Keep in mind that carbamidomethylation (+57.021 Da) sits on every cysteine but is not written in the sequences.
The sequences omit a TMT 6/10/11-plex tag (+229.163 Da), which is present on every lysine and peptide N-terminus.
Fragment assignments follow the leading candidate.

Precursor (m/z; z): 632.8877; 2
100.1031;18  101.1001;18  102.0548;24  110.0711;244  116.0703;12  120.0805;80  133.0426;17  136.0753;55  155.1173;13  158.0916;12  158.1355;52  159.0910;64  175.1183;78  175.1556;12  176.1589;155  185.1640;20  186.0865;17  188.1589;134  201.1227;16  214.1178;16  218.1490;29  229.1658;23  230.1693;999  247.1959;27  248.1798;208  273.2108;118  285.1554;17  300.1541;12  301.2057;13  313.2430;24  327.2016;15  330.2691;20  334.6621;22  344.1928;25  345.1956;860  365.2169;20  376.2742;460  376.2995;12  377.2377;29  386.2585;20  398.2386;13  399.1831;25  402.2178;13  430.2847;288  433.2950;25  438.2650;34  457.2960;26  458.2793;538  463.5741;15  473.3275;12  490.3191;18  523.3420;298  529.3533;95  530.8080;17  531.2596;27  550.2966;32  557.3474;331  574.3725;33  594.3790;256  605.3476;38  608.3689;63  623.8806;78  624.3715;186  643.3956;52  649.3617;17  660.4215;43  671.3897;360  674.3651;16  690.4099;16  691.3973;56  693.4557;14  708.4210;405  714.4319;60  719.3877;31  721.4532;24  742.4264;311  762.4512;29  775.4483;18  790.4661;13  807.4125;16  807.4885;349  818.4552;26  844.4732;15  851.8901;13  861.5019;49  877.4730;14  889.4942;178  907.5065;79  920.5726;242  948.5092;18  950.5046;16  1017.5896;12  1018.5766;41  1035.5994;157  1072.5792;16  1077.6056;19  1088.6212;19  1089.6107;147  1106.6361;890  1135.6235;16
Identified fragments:
- 120.0805: immonium F
- 158.0916: int. NA-28
- 186.0865: int. NA
- 214.1178: int. VN
- 230.1693: cleaved tag
- 285.1554: int. VNA
- 327.2016: int. IVN
- 345.1956: b1
- 376.2742: y1
- 398.2386: int. IVNA
- 430.2847: a2
- 458.2793: b2
- 523.3420: y2
- 529.3533: a3
- 557.3474: b3
- 594.3790: y3
- 623.8806: precursor-18^2
- 624.3715: precursor-17^2
- 643.3956: a4
- 671.3897: b4
- 690.4099: y4-18
- 691.3973: y4-17
- 708.4210: y4
- 714.4319: a5
- 742.4264: b5
- 790.4661: y5-17
- 807.4885: y5
- 861.5019: a6
- 889.4942: b6
- 920.5726: y6
Best candidate: DIVNAFK, 99%
Modifications: only the fixed ones
Calculated mass: 1263.7593 Da
Precursor error: +1.2 ppm
Explained intensity: 65%
Protein match: Uncharacterized protein (NEMVEDRAFT_v1g207973, A7S7G4)
Species: Nematostella vectensis
Observed mass: 1263.761 Da
Residues whose order the peaks leave open: none

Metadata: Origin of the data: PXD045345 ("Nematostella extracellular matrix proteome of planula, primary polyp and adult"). The sample derives from Nematostella vectensis. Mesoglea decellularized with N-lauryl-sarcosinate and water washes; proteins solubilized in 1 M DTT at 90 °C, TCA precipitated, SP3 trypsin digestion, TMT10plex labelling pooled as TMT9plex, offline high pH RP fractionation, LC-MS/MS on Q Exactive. The digesting enzyme was trypsin. MS/MS acquired on Q Exactive.